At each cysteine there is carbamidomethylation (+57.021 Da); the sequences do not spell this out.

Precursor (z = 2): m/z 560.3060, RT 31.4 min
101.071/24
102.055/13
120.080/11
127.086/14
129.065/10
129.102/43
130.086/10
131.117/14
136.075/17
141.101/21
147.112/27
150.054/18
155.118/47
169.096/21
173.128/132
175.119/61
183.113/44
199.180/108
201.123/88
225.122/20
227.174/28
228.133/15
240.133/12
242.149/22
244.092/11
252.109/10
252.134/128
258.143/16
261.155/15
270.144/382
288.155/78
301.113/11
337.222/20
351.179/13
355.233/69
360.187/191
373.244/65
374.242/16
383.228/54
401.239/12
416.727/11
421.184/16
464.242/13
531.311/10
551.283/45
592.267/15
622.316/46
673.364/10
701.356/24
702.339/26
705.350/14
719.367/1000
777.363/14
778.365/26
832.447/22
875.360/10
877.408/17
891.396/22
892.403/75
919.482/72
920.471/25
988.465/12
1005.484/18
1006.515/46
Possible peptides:
#1 LSSIPASSTTR, 99%
Modifications: none | Molecular formula: C46H82N14O18 | Intensity explained: 70% | Source protein: Arf-GAP domain-containing protein (AXG93_1793s1020, A0A176WIJ5) | Position in protein: 240-250 | Protein's organism: Marchantia polymorpha | Measured neutral mass: 1118.597 Da
Assigned peaks: int(PA-28) 141.101, int(PA) 169.096, a2 173.128, y1 175.119, b2-18 183.113, b2 201.123, b3-18 270.144, b3 288.155, y7-18^2 351.179, y7^2 360.187, a4 373.244, b4-18 383.228, b4 401.239, y8^2 416.727, y4 464.242, y5 551.283, y6 622.316, y7-18 701.356, y7-17 702.339, y7 719.367, y8 832.447, y9 919.482, y10 1006.515

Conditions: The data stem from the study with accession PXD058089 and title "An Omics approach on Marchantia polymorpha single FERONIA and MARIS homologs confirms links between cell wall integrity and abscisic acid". The sample originates from Marchantia polymorpha. Conditions of this sample: run type: fraction series; material: thallus with rhizoids; pooled conditions: Tak-1, Tak-2, Mpfer-1, Mpmri-1; extract: strong cation exchange fractionation; fraction: SCX fraction 5. The proteins underwent trypsin digestion. Instrument = Q Exactive Plus; fragmentation = HCD.